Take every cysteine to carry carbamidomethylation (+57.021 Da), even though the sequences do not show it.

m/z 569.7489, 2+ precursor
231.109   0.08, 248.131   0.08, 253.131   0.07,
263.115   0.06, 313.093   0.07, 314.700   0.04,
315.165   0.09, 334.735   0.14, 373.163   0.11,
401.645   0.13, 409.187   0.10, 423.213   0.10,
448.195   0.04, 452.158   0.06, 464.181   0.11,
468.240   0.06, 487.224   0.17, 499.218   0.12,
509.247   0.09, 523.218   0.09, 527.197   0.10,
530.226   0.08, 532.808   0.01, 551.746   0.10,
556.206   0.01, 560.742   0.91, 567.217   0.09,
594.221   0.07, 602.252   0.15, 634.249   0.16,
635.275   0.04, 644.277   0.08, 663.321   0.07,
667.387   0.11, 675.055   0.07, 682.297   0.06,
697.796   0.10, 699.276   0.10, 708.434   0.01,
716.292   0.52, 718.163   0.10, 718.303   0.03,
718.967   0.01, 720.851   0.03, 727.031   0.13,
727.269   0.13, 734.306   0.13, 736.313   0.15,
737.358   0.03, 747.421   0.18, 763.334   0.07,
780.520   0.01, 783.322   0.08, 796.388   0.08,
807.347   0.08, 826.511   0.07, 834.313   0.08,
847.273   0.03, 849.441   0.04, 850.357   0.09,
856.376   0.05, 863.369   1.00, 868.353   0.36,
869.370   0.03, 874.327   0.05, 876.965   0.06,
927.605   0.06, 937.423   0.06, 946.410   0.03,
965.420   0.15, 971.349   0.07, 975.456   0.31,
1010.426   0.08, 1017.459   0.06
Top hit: QFFNDFSPH, probability 0.99
Modifications: none
Formula: C54H67N13O15
Precursor mass error: -4.1 ppm
Explained intensity: 43%
Backbone bonds with an ion: 6 of 8
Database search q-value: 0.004
Species: Periconia digitata
Precursor neutral mass: 1137.483 Da
Termini: one end was not made by the enzyme
Peak assignments:
253.131,y2
487.224,y4
560.742,precursor-18(2+)
602.252,y5
634.249,b5-18
699.276,y6-17
716.292,y6
863.369,y7
868.353,b7-18
965.420,b8-18
1010.426,y8

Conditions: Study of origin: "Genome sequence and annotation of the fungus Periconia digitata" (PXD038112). Source species: Periconia digitata. Conditions of this sample: strain: Y3 (CNCM I-4278); material: mycelium. Protease for the digest: trypsin. Mass spectrometer: timsTOF Pro.